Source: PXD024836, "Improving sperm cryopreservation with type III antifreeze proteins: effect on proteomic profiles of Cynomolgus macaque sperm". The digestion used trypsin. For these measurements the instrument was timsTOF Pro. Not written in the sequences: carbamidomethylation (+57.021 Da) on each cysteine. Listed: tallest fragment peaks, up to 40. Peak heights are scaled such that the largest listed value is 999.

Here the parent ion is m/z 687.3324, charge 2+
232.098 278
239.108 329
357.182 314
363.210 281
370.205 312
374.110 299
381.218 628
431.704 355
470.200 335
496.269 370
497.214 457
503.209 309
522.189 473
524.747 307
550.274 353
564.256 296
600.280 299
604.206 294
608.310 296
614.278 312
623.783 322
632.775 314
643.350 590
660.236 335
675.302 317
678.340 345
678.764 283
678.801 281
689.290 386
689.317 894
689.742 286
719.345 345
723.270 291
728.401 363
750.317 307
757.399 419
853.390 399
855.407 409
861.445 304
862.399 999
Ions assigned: 381.22 y3, 862.40 b7, 431.70 b7 2+, 614.28 b10 2+, 608.31 y5-NH3, 497.21 b4-H2O, 678.34 precursor-H2O 2+
Rank 1: HEFTYALMPHK
Estimated confidence: fairly high
Modifications: none
Chemical formula: C64H92N16O16S
Precursor error: -6.9 ppm
Observed mass: 1372.650 Da
Order not shown by the fragments: H1-L7, P9-H10